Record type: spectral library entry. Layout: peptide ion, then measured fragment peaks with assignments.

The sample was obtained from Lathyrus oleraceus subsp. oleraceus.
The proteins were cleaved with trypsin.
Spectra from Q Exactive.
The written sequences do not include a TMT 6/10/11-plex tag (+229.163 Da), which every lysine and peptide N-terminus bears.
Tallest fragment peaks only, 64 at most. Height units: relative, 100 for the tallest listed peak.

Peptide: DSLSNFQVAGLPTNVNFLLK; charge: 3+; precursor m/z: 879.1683
746.387  100 b5
253.248  74
120.081  68 F immonium
255.254  62
376.275  60 y1
893.456  54 b6
1021.517  51 b7
230.170  42 whole tag
489.360  42 y2
257.262  40
259.268  36
545.312  33 b3
632.345  26 b4
602.442  24 y3
1274.767  22 y9
313.151  18 PTN internal
248.181  18
863.555  17 y5
432.229  17 b2
865.461  15 a6
749.512  13 y4
110.071  12
1120.583  11 b8
1248.644  11 b10
433.297  10
345.197  9 b1
728.375  9 b5-H2O
295.140  8 PTN-H2O internal
226.118  8
718.393  8 a5
517.319  7 a3
171.113  7 VA internal
228.134  7 QV internal
2550.898  7
614.333  7 b4-H2O
276.135  7 FQ internal
2461.859  6
412.218  6 PTNV internal
234.123  6 NF-CO internal
175.119  6
502.750  6
136.076  5
262.119  5 NF internal
993.522  5 a7
1878.898  5
181.097  5
216.098  5 TN internal
1888.295  5
1094.466  5
1276.784  5
427.228  4
486.287  4
384.222  4
962.621  4 y6
560.399  4
173.149  4
143.118  4 VA-CO internal
247.196  4
1181.634  4
259.122  4
930.485  4
186.124  4
402.218  4
614.375  4
Probability correct: 99%

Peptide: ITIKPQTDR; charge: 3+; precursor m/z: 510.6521
253.246  100
255.251  80
230.170  62 whole tag
257.260  60
1529.942  36 parent
175.119  34 y1
259.266  30
1374.819  22
914.644  22 b4
616.304  18 y5
1187.689  12 y8
1355.824  12 b8
886.648  12 a4
444.302  12 b2
343.254  11 b1
1221.709  9
1372.826  9
315.259  8 a1
1215.696  8
574.413  7
572.397  7 TIK internal
1139.752  7 b6
226.118  7
1219.716  7
759.524  6
1300.781  5
186.153  5
173.150  5
115.087  5
599.277  5 y5-NH3
1357.801  5
557.386  4 b3
1032.576  4
158.092  4 y1-NH3
386.260  4
116.071  4
1331.798  4
112.087  4 R-NH3 immonium
1111.762  4 a6
313.243  3
187.144  3
442.193  3 PQTD internal
426.291  3 b2-H2O
556.273  3
188.160  3
686.415  3
110.071  3
459.219  2
1201.714  2
543.827  2 y7(2+)
758.516  2
290.183  2
487.285  2 y6(2+)
1202.701  2
400.275  2
685.481  2
1217.688  2
290.146  2 y2
529.391  2 a3
273.119  2 y2-NH3
376.276  2
344.212  2
1203.682  2
799.450  2
Probability correct: 99%

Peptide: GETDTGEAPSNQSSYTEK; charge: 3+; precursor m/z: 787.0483
919.421  100 b7
632.309  54 b4
990.458  49 b8
891.426  44 a7
606.366  43 y3
255.258  39
257.262  38
790.378  38 b6
376.276  36 y1
259.268  33
230.170  33 whole tag
253.248  28
505.318  26 y2
856.461  25 y5
943.493  25 y6
769.430  24 y4
733.356  21 b5
962.463  15 a8
416.234  14 b2
136.076  10 Y immonium
316.161  10
299.135  9 PSN internal
715.345  9 b5-H2O
772.366  9 b6-H2O
185.092  9 PS internal
427.194  8 PSNQ internal
517.282  8 b3
281.125  8 PSN-H2O internal
157.097  7 PS-CO internal
388.239  7 a2
187.071  6 GE internal
901.410  6 b7-H2O
705.361  6 a5
410.167  5
972.448  5 y16(2+)
243.109  5 NQ internal
1071.553  4 y7
287.192  4 b1
487.308  4 y2-H2O
1054.530  4 y7-NH3
226.082  4
838.450  4 y5-H2O
762.385  4 a6
489.287  4 a3
925.481  4 y6-H2O
167.082  3 PS-H2O internal
588.355  3 y3-H2O
560.325  3
223.108  3
313.114  3
330.141  3 SNQ internal
907.474  3
1272.635  3 y9
689.322  3
918.419  3
132.077  3
614.297  3 b4-H2O
873.417  3
202.082  3 SN internal
295.104  2
746.348  2
199.071  2
1288.582  2 b11
751.420  2 y4-H2O
Probability correct: 99%

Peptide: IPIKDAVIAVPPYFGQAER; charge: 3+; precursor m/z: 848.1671
230.170  100 whole tag
253.248  69
1195.782  66 b7
1064.517  63 y9
255.234  59
1025.672  58 b5
257.262  46
259.267  45
1096.713  37 b6
343.254  35 b1
315.259  33 a1
1379.904  27 b9
1308.865  25 b8
2169.140  21
683.428  20 PIKD internal
967.463  18 y8
1167.789  16 a7
853.536  16 PIKDAV internal
1037.657  15
1047.492  14 y9-NH3
1234.627  12 y11
520.329  12
175.119  10 y1
1347.708  10 y12
966.625  10
110.071  10
754.465  10 PIKDA internal
505.312  9
136.076  8 Y immonium
707.346  8 y6
358.175  7 y3-NH3
345.291  7
965.595  7
376.275  6
471.314  6
120.081  6 F immonium
825.539  6
1163.578  6 y10
532.762  6 y9(2+)
560.279  6 y5
568.402  5 PIK internal
233.128  5 PY-CO internal
870.413  5 y7
633.412  5
907.430  5
570.381  5
1094.707  5
890.405  5
880.576  4
186.153  4
732.484  4
414.292  4
640.939  4
635.388  4
261.123  4 PY internal
505.245  4 PPYF internal
1447.774  4
433.298  4
669.448  4
351.312  4
1100.615  3 y18(2+)
454.790  3
248.180  3
579.292  3
Probability correct: 99%